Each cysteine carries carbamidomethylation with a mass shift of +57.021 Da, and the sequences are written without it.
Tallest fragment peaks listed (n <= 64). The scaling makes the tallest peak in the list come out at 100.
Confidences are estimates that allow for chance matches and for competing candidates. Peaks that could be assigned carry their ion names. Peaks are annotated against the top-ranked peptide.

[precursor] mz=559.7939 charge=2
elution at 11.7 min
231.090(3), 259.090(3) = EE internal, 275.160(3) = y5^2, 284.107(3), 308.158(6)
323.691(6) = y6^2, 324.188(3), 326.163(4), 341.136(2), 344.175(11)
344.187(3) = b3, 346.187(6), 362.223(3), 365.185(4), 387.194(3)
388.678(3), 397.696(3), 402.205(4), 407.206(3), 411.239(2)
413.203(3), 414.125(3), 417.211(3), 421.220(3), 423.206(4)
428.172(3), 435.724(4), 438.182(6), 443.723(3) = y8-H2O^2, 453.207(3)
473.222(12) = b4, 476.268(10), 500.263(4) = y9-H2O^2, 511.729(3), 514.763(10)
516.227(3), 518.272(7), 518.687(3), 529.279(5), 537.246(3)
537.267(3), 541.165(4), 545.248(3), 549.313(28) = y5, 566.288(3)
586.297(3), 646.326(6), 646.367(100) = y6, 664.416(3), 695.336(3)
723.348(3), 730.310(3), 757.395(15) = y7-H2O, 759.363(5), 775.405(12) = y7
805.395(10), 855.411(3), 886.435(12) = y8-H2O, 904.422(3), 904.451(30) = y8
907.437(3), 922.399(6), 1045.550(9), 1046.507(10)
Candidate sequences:
1) TLEEPPPHAK	0.90
PTMs: none | Formula: C50H79N13O16 | Calculated monoisotopic mass: 1117.5768 Da | Share of listed intensity explained: 51% | Bond coverage: 4 of 9 | Protein's organism: Caulobacter vibrioides

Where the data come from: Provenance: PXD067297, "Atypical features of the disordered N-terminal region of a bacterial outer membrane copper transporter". Sample origin: Caulobacter vibrioides NA1000. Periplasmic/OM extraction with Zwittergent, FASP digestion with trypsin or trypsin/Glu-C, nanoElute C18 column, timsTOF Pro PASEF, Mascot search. Sample details: strain: NA1000; medium: PYE. The protease used was trypsin. MS/MS acquired on timsTOF Pro.